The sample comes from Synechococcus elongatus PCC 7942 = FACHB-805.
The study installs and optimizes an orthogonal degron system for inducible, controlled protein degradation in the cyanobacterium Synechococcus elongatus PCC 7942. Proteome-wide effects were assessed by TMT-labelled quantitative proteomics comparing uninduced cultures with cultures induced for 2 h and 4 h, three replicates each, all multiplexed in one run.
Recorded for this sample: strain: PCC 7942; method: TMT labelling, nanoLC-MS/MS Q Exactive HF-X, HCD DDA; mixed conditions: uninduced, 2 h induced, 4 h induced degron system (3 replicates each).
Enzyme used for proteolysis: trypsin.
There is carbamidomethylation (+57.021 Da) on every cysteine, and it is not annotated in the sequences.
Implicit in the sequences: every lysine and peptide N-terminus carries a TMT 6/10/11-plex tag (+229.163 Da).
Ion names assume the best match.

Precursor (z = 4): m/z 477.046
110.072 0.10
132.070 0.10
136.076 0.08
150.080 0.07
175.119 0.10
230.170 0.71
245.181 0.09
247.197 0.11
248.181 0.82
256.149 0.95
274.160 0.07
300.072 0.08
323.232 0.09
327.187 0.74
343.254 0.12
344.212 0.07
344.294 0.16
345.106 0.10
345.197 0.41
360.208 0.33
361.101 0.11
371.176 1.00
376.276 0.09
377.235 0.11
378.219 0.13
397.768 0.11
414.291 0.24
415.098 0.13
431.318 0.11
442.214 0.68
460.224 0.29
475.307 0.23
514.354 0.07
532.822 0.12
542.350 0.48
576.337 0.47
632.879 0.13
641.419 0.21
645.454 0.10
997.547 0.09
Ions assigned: 230.17 (tag ion), 542.35 (b3), 576.34 (y6++), 414.29 (b2), 475.31 (y4++), 641.42 (b4), 632.88 (y7++), 343.25 (b1), 532.82 (y5++), 245.18 (y2+++), 376.28 (y1), 514.35 (a3)
Candidate: IAQVLSDSEKK (confident, 99%)
PTMs: only the fixed ones
Elemental formula: C76[13C]12H152N17[15N]3O25
Explained intensity: 29%
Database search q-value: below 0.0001
Taxon: Synechococcus sp.
Observed mass: 1904.155 Da
Order not fixed by the main ion series: S8-E9